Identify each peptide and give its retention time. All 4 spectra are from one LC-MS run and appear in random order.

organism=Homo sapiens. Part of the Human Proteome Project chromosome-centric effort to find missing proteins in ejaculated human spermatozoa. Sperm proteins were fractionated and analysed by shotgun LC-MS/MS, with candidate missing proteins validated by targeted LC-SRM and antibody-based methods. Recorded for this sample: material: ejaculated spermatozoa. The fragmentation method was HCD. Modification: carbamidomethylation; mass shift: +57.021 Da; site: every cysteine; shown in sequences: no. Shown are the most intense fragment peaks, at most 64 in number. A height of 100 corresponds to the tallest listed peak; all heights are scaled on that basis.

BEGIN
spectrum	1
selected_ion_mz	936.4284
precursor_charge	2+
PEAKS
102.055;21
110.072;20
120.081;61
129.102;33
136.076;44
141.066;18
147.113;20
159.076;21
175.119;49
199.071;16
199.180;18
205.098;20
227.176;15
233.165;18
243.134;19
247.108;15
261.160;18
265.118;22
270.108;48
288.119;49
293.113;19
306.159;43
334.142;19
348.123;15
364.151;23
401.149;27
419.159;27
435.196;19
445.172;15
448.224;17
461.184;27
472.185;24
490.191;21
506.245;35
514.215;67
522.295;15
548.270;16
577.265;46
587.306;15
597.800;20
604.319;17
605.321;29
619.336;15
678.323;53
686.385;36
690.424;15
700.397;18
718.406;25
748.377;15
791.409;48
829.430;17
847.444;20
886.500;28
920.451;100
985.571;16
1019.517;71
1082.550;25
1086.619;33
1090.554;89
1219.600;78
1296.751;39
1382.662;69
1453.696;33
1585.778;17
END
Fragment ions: {"y1": 175.119, "y2": 306.159, "y6": 678.323, "y7": 791.409, "y8": 920.451, "y9": 1019.517, "y10": 1090.554, "y11": 1219.600, "y12": 1382.662, "y13": 1453.696, "b2": 159.076, "b3": 288.119, "b4": 419.159, "b5": 490.191, "b2-H2O": 141.066, "b3-H2O": 270.108, "b4-H2O": 401.149, "b5-H2O": 472.185, "int(EL)": 243.134, "int(YE-CO)": 265.118, "int(YE)": 293.113, "int(SEM)": 348.123, "int(AYE)": 364.151, "Imm-E": 102.055, "Imm-Y": 136.076}
First choice: ASEMAYEAVELTAAEMR (99%)
RT (min): 215.1

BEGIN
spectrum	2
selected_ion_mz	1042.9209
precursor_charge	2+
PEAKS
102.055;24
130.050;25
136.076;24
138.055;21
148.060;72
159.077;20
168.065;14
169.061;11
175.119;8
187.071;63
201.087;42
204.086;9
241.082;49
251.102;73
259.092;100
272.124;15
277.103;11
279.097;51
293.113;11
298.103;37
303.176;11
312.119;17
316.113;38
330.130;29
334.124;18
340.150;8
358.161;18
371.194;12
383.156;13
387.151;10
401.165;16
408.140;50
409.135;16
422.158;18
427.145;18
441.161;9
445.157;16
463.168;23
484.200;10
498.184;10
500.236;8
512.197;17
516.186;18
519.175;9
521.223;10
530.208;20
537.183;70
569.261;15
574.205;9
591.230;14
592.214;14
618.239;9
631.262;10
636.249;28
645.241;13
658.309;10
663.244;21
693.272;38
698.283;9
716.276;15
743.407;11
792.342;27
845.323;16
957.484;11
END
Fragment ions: {"y1": 148.060, "y2": 277.103, "y3": 334.124, "y4": 463.168, "y5": 592.214, "y6": 663.244, "b2": 279.097, "b3": 408.140, "b4": 537.183, "b5": 636.249, "b6": 693.272, "b7": 792.342, "y1-H2O": 130.050, "y2-H2O": 259.092, "y3-H2O": 316.113, "y4-H2O": 445.157, "y6-H2O": 645.241, "y8-H2O": 845.323, "b4-H2O": 519.175, "b5-H2O": 618.239, "a2": 251.102, "int(EG-CO)": 159.077, "int(EG-H2O)": 169.061, "int(EG)": 187.071, "int(EA)": 201.087, "int(GVD)": 272.124, "int(YE)": 293.113, "int(EAE-H2O)": 312.119, "int(EAE)": 330.130, "int(EEV-H2O)": 340.150, "int(EEV)": 358.161, "int(VGVD)": 371.194, "int(AEEG)": 387.151, "int(EAEA)": 401.165, "int(YEE)": 422.158, "int(YEEV)": 521.223, "Imm-E": 102.055, "Imm-Y": 136.076}
First choice: DYEEVGVDSVEAEAEEGEE (99%)
RT (min): 176.1

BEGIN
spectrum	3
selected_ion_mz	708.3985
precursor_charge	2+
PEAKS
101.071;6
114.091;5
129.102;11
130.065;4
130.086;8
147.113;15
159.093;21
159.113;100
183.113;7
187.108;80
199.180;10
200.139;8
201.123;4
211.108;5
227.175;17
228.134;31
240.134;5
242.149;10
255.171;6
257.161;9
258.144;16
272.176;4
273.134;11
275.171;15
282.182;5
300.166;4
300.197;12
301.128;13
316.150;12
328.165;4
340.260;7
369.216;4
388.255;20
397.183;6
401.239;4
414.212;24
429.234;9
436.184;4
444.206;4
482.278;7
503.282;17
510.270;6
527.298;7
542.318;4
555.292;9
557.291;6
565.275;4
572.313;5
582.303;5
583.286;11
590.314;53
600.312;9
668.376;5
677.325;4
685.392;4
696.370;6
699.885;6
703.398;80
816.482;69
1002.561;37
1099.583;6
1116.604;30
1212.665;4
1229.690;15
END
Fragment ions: {"y1": 147.113, "y2": 275.171, "y3": 388.255, "y4": 503.282, "y5": 590.314, "y6": 703.398, "y7": 816.482, "y8": 1002.561, "y9": 1116.604, "y10": 1229.690, "b2": 187.108, "b5": 600.312, "y1-H2O": 129.102, "y1-NH3": 130.086, "y2-H2O": 257.161, "y2-NH3": 258.144, "y6-H2O": 685.392, "y9-NH3": 1099.583, "y10-NH3": 1212.665, "b3-H2O": 282.182, "b5-H2O": 582.303, "b5-NH3": 583.286, "b6-NH3": 696.370, "a2": 159.113, "precursor-NH3(2+)": 699.885, "int(LS-H2O)": 183.113, "int(LL-CO)": 199.180, "int(LN-CO)": 200.139, "int(LS)": 201.123, "int(LL)": 227.175, "int(LN)": 228.134, "int(LQ)": 242.149, "int(NW-CO)": 273.134, "int(NW)": 301.128, "int(LSD)": 316.150, "int(LNW)": 414.212, "int(LLSD)": 429.234, "int(SDLQ)": 444.206, "int(LNWL)": 527.298, "Imm-Q": 101.071, "Imm-W": 159.093}
First choice: SVLNWLLSDLQK (99%)
RT (min): 265.2

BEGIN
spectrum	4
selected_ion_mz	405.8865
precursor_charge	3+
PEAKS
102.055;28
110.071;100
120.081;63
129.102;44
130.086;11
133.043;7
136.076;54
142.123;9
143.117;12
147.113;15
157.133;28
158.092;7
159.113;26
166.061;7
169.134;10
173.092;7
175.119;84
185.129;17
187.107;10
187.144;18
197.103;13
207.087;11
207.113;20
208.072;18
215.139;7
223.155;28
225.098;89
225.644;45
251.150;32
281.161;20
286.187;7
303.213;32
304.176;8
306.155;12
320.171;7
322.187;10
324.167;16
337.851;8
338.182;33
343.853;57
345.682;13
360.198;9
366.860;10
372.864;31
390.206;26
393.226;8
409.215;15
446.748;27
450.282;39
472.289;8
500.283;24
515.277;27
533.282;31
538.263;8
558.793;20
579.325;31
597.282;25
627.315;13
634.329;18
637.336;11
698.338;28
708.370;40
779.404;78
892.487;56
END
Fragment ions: {"y1": 175.119, "y2": 303.213, "y3": 450.282, "y3(2+)": 225.644, "y4": 579.325, "y5": 708.370, "y6": 779.404, "y6(2+)": 390.206, "y7": 892.487, "y7(2+)": 446.748, "y8(2+)": 515.277, "y8(3+)": 343.853, "y9(2+)": 558.793, "y9(3+)": 372.864, "b2": 187.107, "b3": 324.167, "b6": 637.336, "y1-NH3": 158.092, "y2-NH3": 286.187, "y4-H2O(2+)": 281.161, "y5-H2O(2+)": 345.682, "b3-H2O": 306.155, "a2": 159.113, "int(LA-CO)": 157.133, "int(LA)": 185.129, "int(SH-CO)": 197.103, "int(SH-H2O)": 207.087, "int(HL-CO)": 223.155, "int(SH)": 225.098, "int(HL)": 251.150, "int(SHL-H2O)": 320.171, "int(HLA)": 322.187, "int(SHL)": 338.182, "Imm-E": 102.055, "Imm-H": 110.071, "Imm-F": 120.081}
First choice: VSHLAEEFKR (99%)
RT (min): 89.5